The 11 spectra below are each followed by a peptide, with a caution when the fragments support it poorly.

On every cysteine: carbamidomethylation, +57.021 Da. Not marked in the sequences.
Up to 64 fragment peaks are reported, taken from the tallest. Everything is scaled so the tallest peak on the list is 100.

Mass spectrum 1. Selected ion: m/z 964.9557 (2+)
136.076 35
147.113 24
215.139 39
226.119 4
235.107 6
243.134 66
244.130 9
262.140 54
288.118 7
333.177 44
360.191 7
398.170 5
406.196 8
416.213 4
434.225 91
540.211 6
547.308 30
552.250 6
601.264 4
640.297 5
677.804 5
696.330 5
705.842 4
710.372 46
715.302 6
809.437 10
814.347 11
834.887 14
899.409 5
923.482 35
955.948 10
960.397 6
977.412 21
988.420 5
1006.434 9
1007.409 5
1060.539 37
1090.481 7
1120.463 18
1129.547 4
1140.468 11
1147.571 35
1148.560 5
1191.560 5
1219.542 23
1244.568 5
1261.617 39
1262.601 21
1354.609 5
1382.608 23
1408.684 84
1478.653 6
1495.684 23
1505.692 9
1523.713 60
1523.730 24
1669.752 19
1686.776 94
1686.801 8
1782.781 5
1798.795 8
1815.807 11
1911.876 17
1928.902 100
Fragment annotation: nothing assigned
Candidates, best first: unassigned

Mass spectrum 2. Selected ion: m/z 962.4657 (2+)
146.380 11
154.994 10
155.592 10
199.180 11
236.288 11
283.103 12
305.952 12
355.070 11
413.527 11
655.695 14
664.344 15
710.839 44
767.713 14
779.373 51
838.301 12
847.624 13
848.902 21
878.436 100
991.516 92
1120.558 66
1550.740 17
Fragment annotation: nothing assigned
Candidates, best first: no peptide assigned

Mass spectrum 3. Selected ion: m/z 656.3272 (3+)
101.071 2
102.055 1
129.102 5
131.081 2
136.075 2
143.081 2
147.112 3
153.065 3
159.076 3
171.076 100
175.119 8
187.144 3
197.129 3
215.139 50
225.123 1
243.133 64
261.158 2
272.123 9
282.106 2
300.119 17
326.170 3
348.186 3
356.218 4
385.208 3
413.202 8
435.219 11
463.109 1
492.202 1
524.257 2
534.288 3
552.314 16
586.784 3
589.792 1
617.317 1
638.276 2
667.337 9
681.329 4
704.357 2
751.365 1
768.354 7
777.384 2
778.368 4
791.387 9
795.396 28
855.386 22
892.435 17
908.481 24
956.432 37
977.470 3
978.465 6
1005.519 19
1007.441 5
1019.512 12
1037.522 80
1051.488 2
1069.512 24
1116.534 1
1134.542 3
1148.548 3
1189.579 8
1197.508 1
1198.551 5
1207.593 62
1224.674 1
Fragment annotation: nothing assigned
Candidates, best first: no peptide assigned

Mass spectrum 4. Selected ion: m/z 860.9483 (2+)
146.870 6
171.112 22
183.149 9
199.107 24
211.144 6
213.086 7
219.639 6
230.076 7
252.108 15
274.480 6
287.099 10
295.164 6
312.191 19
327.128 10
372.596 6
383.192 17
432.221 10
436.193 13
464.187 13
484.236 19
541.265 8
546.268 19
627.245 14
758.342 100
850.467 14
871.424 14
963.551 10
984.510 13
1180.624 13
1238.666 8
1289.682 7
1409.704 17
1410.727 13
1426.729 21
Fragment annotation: nothing assigned
Candidates, best first: unidentified

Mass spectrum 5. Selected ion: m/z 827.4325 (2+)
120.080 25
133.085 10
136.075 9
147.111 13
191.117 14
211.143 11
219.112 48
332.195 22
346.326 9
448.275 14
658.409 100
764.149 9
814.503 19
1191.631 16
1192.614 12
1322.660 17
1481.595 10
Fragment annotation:
m/z 120.080: imm. F
m/z 147.111: y1
m/z 191.117: a2
m/z 211.143: internal-PI
m/z 219.112: b2
m/z 332.195: b3
m/z 448.275: y4
m/z 658.409: y6
m/z 814.503: y8
m/z 1191.631: y11
m/z 1322.660: y12
Candidates, best first: {"FALMDDFGVPITSLK": "high"}
Chemical formula: C77H120N16O22S
Explained intensity: 83%
Protein match: Outer membrane transport energization protein ExbD (Fjoh_0492, A5FMP3)

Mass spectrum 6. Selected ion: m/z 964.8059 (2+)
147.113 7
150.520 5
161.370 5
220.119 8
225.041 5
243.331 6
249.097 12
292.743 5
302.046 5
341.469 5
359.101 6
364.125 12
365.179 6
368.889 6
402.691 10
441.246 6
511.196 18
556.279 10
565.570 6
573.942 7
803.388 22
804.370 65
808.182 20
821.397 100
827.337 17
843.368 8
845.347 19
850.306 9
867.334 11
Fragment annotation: nothing assigned
Candidates, best first: unidentified

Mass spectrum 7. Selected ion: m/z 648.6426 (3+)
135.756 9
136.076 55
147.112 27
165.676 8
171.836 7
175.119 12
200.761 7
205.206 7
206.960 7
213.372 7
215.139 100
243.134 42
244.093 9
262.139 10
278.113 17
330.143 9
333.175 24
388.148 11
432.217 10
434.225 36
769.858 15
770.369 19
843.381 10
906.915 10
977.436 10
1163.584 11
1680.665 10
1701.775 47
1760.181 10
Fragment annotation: nothing assigned
Candidates, best first: no peptide assigned

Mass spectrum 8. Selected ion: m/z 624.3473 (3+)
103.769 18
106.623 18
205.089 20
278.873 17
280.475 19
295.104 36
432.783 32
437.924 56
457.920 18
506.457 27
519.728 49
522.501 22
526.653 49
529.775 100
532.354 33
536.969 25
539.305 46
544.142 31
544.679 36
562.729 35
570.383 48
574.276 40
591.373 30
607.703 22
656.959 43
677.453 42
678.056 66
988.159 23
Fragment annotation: nothing assigned
Candidates, best first: no peptide assigned

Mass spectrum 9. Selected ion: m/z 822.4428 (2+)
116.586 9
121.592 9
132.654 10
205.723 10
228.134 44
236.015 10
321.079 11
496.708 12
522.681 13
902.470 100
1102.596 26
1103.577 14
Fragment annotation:
m/z 228.134: b2
m/z 1102.596: y10
Candidates, best first: {"LNNSIM(ox)SIALELPGR": "low"}

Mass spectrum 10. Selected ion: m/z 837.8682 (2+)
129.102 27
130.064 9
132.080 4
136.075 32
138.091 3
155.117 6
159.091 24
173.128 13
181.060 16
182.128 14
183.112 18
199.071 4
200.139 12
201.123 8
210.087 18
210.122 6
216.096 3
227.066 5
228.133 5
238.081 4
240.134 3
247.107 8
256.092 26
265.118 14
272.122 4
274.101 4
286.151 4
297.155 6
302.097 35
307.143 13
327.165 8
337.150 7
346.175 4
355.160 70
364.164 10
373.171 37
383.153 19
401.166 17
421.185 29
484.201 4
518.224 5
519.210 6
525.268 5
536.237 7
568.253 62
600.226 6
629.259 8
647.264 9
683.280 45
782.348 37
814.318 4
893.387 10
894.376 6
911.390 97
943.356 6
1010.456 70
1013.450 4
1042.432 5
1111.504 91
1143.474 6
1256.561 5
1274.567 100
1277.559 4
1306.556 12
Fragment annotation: nothing assigned
Candidates, best first: unassigned

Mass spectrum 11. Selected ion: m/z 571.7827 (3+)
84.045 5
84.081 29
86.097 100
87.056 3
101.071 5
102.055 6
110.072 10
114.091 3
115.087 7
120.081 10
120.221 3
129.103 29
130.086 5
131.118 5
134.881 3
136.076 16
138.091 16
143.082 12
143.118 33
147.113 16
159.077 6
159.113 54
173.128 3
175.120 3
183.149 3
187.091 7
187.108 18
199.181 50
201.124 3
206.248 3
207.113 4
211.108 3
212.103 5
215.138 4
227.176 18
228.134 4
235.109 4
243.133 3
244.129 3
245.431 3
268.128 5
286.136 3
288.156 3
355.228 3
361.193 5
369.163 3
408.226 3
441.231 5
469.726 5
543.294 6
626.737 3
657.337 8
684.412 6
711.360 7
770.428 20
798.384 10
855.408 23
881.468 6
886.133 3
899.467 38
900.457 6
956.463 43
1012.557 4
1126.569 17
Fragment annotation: nothing assigned
Candidates, best first: unidentified

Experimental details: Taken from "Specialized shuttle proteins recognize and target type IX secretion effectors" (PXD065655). Sample origin: Flavobacterium johnsoniae. Cells cross-linked with DSSO, lysed in DDM, anti-GFP agarose pull-down, short SDS-PAGE stacking, in-gel trypsin digest; nanoLC C18 50 cm, Q Exactive Plus, data-dependent top-10 HCD, label-free quantification. Enzyme: trypsin. Acquisition was done on Q Exactive Plus. Processing: isotope clusters collapsed and converted to charge 1; other peaks left as measured.